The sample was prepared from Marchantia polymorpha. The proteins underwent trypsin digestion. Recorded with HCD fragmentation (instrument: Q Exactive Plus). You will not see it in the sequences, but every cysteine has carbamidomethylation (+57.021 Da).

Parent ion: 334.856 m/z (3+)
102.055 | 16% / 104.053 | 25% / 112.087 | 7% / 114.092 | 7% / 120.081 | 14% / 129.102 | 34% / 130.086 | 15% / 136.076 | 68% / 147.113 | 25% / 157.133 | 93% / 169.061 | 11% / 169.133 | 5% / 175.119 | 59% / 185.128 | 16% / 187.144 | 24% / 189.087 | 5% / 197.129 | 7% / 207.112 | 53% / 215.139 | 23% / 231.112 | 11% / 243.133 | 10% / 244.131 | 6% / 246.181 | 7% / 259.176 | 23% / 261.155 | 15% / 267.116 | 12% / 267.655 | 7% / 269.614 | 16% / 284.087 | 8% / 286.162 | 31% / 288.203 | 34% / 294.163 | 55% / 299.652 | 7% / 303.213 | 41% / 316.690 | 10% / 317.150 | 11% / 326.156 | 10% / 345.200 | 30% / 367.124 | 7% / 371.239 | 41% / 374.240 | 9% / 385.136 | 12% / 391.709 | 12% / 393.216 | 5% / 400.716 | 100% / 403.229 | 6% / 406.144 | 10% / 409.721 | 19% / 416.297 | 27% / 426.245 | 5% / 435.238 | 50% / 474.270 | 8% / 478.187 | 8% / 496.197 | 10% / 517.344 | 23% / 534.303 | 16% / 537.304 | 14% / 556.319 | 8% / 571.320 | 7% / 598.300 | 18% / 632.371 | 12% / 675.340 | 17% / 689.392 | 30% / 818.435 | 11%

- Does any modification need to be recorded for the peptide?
  No, nothing to report.

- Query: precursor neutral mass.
  Neutral mass = 3 × (m/z − 1.00728) = 1001.546 Da.

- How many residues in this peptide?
  A total of 9 residues.

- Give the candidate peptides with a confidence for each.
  {"ALEGDTIKR": 0.99}

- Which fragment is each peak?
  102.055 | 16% E immonium / 104.053 | 25% n/a / 112.087 | 7% R-NH3 immonium / 114.092 | 7% n/a / 120.081 | 14% n/a / 129.102 | 34% n/a / 130.086 | 15% n/a / 136.076 | 68% n/a / 147.113 | 25% n/a / 157.133 | 93% a2 / 169.061 | 11% n/a / 169.133 | 5% n/a / 175.119 | 59% y1 / 185.128 | 16% b2 / 187.144 | 24% n/a / 189.087 | 5% n/a / 197.129 | 7% n/a / 207.112 | 53% n/a / 215.139 | 23% n/a / 231.112 | 11% n/a / 243.133 | 10% n/a / 244.131 | 6% n/a / 246.181 | 7% n/a / 259.176 | 23% y4++ / 261.155 | 15% n/a / 267.116 | 12% n/a / 267.655 | 7% n/a / 269.614 | 16% n/a / 284.087 | 8% n/a / 286.162 | 31% n/a / 288.203 | 34% n/a / 294.163 | 55% n/a / 299.652 | 7% n/a / 303.213 | 41% y2 / 316.690 | 10% y5++ / 317.150 | 11% n/a / 326.156 | 10% n/a / 345.200 | 30% y6++ / 367.124 | 7% n/a / 371.239 | 41% n/a / 374.240 | 9% n/a / 385.136 | 12% n/a / 391.709 | 12% n/a / 393.216 | 5% n/a / 400.716 | 100% y7-H2O++ / 403.229 | 6% n/a / 406.144 | 10% n/a / 409.721 | 19% y7++ / 416.297 | 27% y3 / 426.245 | 5% n/a / 435.238 | 50% n/a / 474.270 | 8% n/a / 478.187 | 8% n/a / 496.197 | 10% n/a / 517.344 | 23% y4 / 534.303 | 16% n/a / 537.304 | 14% n/a / 556.319 | 8% n/a / 571.320 | 7% n/a / 598.300 | 18% n/a / 632.371 | 12% y5 / 675.340 | 17% n/a / 689.392 | 30% y6 / 818.435 | 11% y7

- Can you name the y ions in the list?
  y1, y2, y3, y4, y5, y6 and y7.

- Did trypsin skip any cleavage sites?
  The chain stayed uncut after K8, which makes 1.

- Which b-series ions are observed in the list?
  b2.